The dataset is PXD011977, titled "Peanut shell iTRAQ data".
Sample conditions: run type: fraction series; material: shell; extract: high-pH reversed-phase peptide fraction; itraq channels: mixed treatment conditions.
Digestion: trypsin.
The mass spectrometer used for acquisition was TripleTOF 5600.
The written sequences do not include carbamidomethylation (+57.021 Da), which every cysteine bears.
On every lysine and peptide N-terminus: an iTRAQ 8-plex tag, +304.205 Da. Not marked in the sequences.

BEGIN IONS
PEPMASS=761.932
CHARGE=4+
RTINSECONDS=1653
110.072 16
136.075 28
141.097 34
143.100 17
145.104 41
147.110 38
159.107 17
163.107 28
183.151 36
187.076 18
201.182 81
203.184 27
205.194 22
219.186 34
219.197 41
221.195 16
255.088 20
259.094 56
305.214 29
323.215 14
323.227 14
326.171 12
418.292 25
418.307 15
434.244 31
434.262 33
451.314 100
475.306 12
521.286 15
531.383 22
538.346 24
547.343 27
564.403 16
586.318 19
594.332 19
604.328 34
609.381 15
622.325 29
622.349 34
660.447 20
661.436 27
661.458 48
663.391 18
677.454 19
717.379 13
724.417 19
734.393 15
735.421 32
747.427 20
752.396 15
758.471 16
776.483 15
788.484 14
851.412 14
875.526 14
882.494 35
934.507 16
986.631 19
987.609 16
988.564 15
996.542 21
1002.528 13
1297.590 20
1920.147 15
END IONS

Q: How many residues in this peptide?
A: 20 residues in total.

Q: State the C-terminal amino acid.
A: It is lysine (K).

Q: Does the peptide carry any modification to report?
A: Negative.

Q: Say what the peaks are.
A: [(451.314, "y1 +K"), (564.403, "y2 +I"), (661.458, "y3 +P"), (776.483, "y4 +D"), (986.631, "y6 +PI"), (1920.147, "y12"), (434.262, "b1 +E"), (622.325, "b3 +TS"), (735.421, "b4 +L"), (882.494, "b5 +F"), (996.542, "b7 +GG"), (758.471, "y4-H2O"), (604.328, "b3-H2O"), (594.332, "a3"), (326.171, "int. PID"), (305.214, "intact tag")]

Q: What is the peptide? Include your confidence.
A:
1) ETSLFGGEGDVTEKPIDPIK (confidence 0.99)

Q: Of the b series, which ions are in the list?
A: b1, b3, b4, b5 and b7.